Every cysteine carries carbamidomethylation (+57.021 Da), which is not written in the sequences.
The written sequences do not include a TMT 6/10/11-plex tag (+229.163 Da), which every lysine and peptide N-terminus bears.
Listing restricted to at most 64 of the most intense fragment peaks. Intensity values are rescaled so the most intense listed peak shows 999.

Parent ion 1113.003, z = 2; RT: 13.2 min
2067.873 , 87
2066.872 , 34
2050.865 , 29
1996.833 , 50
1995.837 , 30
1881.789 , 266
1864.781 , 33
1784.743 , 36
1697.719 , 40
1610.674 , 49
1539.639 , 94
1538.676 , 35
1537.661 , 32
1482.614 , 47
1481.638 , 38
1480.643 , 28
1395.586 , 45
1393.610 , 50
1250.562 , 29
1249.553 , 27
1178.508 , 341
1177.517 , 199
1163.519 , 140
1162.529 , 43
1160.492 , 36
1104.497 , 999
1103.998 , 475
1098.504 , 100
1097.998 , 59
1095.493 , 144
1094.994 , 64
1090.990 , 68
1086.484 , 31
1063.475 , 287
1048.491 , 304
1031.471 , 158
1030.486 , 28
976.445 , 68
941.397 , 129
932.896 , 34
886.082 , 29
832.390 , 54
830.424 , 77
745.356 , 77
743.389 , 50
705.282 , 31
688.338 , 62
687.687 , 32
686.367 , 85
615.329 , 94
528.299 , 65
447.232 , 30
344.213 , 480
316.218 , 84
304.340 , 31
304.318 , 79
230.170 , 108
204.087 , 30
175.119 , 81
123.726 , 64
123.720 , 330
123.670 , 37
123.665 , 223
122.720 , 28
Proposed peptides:
* NPSSAGSW[Dioxidation]NSGSSGPGSTGNR (prob. 0.90)
Modified residues: dioxidation on W8 | Chemical formula: C85[13C]4H138N29[15N]O37 | Monoisotopic mass: 2223.9944 Da | Matched intensity: 71% | Backbone bonds with an ion: 15 of 20 | Taxon: Homo sapiens | Order not fixed by the main ion series: G11-S12, P15-S17, T18-N20
Assignments:
* 175.119 = y1
* 447.232 = y4
* 688.338 = y7
* 745.356 = y8
* 832.390 = y9
* 976.445 = y11
* 1063.475 = y12
* 1177.517 = y13
* 1395.586 = y14
* 1482.614 = y15
* 1539.639 = y16
* 1610.674 = y17
* 1697.719 = y18
* 1784.743 = y19
* 1881.789 = y20
* 941.397 = y20++
* 344.213 = b1
* 528.299 = b3
* 615.329 = b4
* 686.367 = b5
* 743.389 = b6
* 830.424 = b7
* 1048.491 = b8
* 1162.529 = b9
* 1249.553 = b10
* 1393.610 = b12
* 1480.643 = b13
* 1537.661 = b14
* 2050.865 = b20
* 1160.492 = y13-NH3
* 1864.781 = y20-NH3
* 932.896 = y20-NH3++
* 1030.486 = b8-H2O
* 1031.471 = b8-NH3
* 316.218 = a1
* 1103.998 = p-H2O++
* 1104.497 = p-NH3++
* 230.170 = tag ion
* 1250.562 = b10 isotope
* 1481.638 = b13 isotope
* 1538.676 = b14 isotope

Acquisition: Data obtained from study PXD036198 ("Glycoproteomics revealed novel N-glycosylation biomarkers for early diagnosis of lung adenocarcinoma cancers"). The sample was sourced from Homo sapiens. The study asked whether plasma protein N-glycosylation sites can serve as biomarkers for early diagnosis of lung adenocarcinoma. Plasma from stage I lung adenocarcinoma patients and healthy controls was TMT-labelled, enriched for N-glycopeptides and analysed by LC-MS/MS. Only a few fraction runs of one multiplexed set are deposited here. Sample conditions: material: blood plasma; extract: HILIC-enriched N-glycopeptides, deglycosylated with PNGase F; mixed groups: stage I lung adenocarcinoma and healthy controls. The proteins underwent trypsin digestion. The measurements used Q Exactive HF as the mass spectrometer and HCD for fragmentation.